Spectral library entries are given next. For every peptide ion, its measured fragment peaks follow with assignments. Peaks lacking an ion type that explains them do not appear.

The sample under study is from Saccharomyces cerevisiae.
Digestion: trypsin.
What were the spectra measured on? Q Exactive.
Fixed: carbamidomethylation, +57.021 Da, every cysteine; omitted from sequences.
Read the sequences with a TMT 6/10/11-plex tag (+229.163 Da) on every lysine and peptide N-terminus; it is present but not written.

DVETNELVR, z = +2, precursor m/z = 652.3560
175.12 : 39 [y_1], 230.17 : 100 [intact tag], 345.20 : 23 [b_1], 387.27 : 12 [y_3], 444.27 : 8 [b_2],
573.31 : 17 [b_3], 674.36 : 13 [b_4], 731.41 : 12 [y_6], 788.40 : 19 [b_5], 889.45 : 11 [a_6],
917.44 : 36 [b_6], 959.52 : 24 [y_8], 1030.52 : 11 [b_7]
Match confidence: high

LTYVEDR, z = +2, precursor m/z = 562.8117
112.09 : 14 [immonium R-NH3], 136.08 : 22 [immonium Y], 158.09 : 19 [y_1-NH3], 175.12 : 100 [y_1], 230.17 : 92 [intact tag],
237.12 : 7 [internal-TY-CO], 265.12 : 7 [internal-TY], 273.12 : 9 [y_2-NH3], 290.15 : 28 [y_2], 315.26 : 16 [a_1],
343.26 : 21 [b_1], 444.30 : 21 [b_2], 579.37 : 10 [a_3], 607.37 : 29 [b_3], 706.44 : 17 [b_4],
782.37 : 14 [y_6], 835.48 : 9 [b_5], 950.51 : 10 [b_6]
Match confidence: high

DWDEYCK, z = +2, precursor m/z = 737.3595
136.08 : 5 [immonium Y], 230.17 : 100 [intact tag], 345.20 : 42 [b_1], 376.28 : 20 [y_1], 503.28 : 7 [a_2],
531.28 : 7 [b_2], 536.31 : 14 [y_2], 646.31 : 37 [b_3], 699.37 : 13 [y_3], 747.35 : 9 [a_4],
775.35 : 23 [b_4], 828.41 : 16 [y_4], 910.42 : 7 [a_5], 938.41 : 9 [b_5], 943.44 : 6 [y_5],
1129.52 : 10 [y_6]
Match confidence: high

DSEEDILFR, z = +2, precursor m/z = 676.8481
112.09 : 5 [immonium R-NH3], 120.08 : 27 [immonium F], 158.09 : 13 [y_1-NH3], 175.12 : 49 [y_1], 230.17 : 41 [intact tag],
305.16 : 19 [y_2-NH3], 322.19 : 8 [y_2], 345.20 : 14 [b_1], 418.25 : 6 [y_3-NH3], 548.36 : 48 [y_4],
561.27 : 12 [b_3], 663.39 : 6 [y_5], 690.31 : 12 [b_4], 787.33 : 6 [b_5-H2O], 792.43 : 7 [y_6],
805.34 : 100 [b_5], 918.43 : 28 [b_6], 1008.50 : 23 [y_8], 1031.51 : 11 [b_7]
Match confidence: high

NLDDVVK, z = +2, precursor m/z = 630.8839
230.17 : 100 [intact tag], 316.22 : 10 [a_1], 344.21 : 36 [b_1], 376.28 : 52 [y_1], 429.30 : 10 [a_2],
457.30 : 10 [b_2], 475.35 : 20 [y_2], 572.33 : 32 [b_3], 574.41 : 30 [y_3], 621.88 : 4 [p-H2O++],
622.37 : 11 [p-NH3++], 670.33 : 4 [b_4-NH3], 687.35 : 77 [b_4], 689.44 : 21 [y_4], 758.43 : 5 [a_5],
786.42 : 30 [b_5], 804.47 : 12 [y_5], 885.49 : 18 [b_6], 917.55 : 9 [y_6]
Match confidence: high